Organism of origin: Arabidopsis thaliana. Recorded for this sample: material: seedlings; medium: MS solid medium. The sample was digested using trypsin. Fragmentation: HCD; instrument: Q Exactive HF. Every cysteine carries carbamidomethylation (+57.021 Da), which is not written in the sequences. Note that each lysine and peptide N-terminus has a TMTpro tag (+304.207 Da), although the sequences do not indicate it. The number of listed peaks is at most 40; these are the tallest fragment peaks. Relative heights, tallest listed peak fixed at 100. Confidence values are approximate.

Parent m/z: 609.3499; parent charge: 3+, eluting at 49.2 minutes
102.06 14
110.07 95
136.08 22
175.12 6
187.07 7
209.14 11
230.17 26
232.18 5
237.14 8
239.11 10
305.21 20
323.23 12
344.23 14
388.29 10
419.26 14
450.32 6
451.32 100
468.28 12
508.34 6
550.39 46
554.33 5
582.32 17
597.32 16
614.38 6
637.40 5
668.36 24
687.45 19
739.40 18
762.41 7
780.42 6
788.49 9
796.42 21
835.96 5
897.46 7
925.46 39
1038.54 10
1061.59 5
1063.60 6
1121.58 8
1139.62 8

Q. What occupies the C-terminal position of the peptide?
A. Residue: lysine (K).

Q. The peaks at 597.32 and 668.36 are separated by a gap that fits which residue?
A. Delta = 71.04; match: alanine (A) (residue mass 71.04).

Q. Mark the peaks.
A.
y(1) 451.32
y(2) 550.39
y(3) 687.45
y(3)(2+) 344.23
y(4) 788.49
b(1) 468.28
b(2) 597.32
b(3) 668.36
b(4) 739.40
b(5) 796.42
b(6) 925.46
b(7) 1038.54
b(8)-H2O 1121.58
a(6) 897.46
internal-GE 187.07
internal-HV-CO 209.14
internal-HV 237.14
internal-TH 239.11
immonium E 102.06
immonium H 110.07
immonium Y 136.08
tag ion 305.21

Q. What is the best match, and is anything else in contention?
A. YEAAGELTHVK
Probability correct: 99%